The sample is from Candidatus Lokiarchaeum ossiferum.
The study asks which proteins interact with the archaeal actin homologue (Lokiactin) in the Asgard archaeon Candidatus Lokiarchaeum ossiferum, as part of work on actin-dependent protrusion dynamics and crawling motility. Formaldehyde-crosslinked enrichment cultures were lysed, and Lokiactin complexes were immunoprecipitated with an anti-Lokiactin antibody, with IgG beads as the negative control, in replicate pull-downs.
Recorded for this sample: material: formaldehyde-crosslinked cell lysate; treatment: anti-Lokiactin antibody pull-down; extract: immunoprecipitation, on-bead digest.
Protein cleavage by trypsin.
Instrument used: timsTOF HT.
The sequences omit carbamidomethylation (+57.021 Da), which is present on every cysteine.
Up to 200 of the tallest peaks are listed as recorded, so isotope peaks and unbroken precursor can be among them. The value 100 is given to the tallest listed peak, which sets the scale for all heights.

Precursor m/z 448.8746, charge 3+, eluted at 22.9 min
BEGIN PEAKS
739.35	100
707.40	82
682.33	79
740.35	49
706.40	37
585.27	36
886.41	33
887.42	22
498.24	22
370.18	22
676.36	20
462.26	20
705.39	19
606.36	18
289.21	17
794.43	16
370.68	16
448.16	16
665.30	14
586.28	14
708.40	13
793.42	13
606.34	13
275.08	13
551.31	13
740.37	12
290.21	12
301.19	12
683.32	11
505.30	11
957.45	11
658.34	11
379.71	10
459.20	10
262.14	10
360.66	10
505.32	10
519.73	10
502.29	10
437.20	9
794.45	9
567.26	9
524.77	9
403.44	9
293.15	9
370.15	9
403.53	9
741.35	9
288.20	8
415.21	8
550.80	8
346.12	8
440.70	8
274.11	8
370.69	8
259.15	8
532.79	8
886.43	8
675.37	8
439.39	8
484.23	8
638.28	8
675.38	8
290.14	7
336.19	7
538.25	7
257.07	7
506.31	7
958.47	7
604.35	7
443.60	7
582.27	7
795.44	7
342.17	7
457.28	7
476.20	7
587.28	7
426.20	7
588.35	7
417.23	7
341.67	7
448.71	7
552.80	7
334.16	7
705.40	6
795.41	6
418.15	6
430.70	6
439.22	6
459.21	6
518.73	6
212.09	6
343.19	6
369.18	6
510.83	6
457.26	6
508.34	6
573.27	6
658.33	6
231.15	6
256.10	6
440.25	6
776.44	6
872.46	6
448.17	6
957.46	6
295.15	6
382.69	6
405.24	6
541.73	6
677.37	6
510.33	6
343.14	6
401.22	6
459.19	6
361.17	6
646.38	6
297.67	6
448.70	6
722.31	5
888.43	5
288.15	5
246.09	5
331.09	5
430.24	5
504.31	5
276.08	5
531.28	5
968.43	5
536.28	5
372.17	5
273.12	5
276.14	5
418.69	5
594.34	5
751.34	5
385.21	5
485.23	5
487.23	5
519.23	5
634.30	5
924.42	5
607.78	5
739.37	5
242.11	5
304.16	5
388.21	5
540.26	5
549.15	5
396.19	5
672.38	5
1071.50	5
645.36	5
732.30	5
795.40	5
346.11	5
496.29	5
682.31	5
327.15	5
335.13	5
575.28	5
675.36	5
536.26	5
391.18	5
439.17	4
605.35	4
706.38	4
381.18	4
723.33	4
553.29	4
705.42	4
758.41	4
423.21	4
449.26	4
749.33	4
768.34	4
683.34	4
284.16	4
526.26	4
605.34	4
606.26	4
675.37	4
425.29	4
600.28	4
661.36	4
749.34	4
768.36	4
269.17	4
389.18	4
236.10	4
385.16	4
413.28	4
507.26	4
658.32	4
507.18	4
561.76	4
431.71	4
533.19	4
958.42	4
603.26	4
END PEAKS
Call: LCNAFGPSGHER
Conf.: 99%
Mods: only the fixed ones
Monoisotopic mass: 1343.6041 Da
Error: -1.6 ppm
Matched intensity: 30%
Bonds covered: 8 of 11
Protein match: Tetrahedral aminopeptidase (NEF87_002436, A0ABY6HRL5)
Residues: 14-25
Species: Candidatus Lokiarchaeum
Precursor neutral mass: 1343.602 Da
Order taken from the database: L1-C2, G9-H10, E11-R12
Explained peaks: 293.15 (y5++), 304.16 (y2), 341.67 (y6++), 346.12 (internal-CNA), 361.17 (y7-H2O++), 370.15 (b3-H2O), 370.18 (y7++), 370.68 (y7++ isotope), 389.18 (internal-FGPS), 423.21 (y3-H2O), 459.20 (b4), 498.24 (y4), 536.26 (y10++), 567.26 (y5-H2O), 585.27 (y5), 586.28 (y5 isotope), 587.28 (y5 2nd isotope), 606.26 (b5), 665.30 (y6-NH3), 682.33 (y6), 683.34 (y6 isotope), 722.31 (y7-NH3), 739.35 (y7), 740.35 (y7 isotope), 741.35 (y7 2nd isotope), 886.41 (y8), 887.42 (y8 isotope), 888.43 (y8 2nd isotope), 957.45 (y9), 1071.50 (y10)